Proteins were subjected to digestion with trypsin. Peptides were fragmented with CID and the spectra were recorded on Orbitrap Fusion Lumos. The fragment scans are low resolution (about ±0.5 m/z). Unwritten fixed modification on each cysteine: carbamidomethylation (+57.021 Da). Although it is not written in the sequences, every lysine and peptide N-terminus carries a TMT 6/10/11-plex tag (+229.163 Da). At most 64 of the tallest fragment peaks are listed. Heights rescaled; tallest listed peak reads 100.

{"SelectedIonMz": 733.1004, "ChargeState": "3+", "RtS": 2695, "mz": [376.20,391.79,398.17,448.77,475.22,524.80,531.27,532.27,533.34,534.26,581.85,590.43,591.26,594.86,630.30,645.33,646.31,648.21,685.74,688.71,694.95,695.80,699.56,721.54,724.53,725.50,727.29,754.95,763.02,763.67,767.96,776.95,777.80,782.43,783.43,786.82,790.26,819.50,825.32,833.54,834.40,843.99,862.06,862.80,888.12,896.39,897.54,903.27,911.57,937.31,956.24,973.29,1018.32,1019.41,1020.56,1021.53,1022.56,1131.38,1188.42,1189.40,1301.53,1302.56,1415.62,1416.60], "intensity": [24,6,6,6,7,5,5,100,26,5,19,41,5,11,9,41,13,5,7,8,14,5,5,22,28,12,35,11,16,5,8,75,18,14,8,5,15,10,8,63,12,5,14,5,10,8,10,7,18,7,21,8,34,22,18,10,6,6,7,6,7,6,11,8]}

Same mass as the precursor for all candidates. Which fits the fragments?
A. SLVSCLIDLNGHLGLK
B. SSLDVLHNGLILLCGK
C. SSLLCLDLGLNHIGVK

C, peptide SSLLCLDLGLNHIGVK.

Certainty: confident, 99%
Assignments: 376.20 (y_1), 475.22 (y_2), 532.27 (y_3), 645.33 (y_4), 782.43 (y_5), 391.79 (y_5++), 896.39 (y_6), 448.77 (y_6++), 590.43 (y_9++), 897.54 (y_14++), 630.30 (b_4), 790.26 (b_5), 903.27 (b_6), 1018.32 (b_7), 1188.42 (b_9), 594.86 (b_9++), 1301.53 (b_10), 1415.62 (b_11), 776.95 (b_12++), 833.54 (b_13++), 862.06 (b_14++), 911.57 (b_15++), 767.96 (b_12-H2O++), 727.29 (precursor-H2O+++), 533.34 (y_3 M+1), 646.31 (y_4 M+1), 783.43 (y_5 M+1), 1019.41 (b_7 M+1), 1189.40 (b_9 M+1), 1302.56 (b_10 M+1), 1416.60 (b_11 M+1)